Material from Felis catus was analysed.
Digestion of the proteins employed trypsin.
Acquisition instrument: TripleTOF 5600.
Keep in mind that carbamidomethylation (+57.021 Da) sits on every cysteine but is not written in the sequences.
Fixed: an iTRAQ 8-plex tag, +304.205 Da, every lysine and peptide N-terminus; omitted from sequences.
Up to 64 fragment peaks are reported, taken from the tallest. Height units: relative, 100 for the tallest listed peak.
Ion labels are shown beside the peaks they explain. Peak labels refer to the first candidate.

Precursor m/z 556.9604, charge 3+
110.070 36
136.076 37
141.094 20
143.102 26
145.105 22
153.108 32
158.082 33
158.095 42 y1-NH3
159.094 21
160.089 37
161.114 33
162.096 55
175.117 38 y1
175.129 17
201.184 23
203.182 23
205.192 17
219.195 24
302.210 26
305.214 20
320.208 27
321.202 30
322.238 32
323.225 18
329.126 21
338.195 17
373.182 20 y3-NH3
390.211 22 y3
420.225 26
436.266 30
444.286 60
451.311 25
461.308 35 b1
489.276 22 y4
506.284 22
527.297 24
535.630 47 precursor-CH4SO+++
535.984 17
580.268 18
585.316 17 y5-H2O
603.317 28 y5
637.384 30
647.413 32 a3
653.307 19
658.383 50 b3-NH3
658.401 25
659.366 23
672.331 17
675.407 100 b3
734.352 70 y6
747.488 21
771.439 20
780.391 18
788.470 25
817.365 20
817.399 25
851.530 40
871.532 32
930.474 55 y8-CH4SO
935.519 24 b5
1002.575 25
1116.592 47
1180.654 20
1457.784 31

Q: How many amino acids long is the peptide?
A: It contains 11 residues.

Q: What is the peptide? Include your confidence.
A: RVDLM[Oxidation]MNVNTR
Confidence: 99%

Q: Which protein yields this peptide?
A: Hydroxysteroid dehydrogenase-like protein 2 (HSDL2, A0ABI7WWQ2), residues 119 to 129.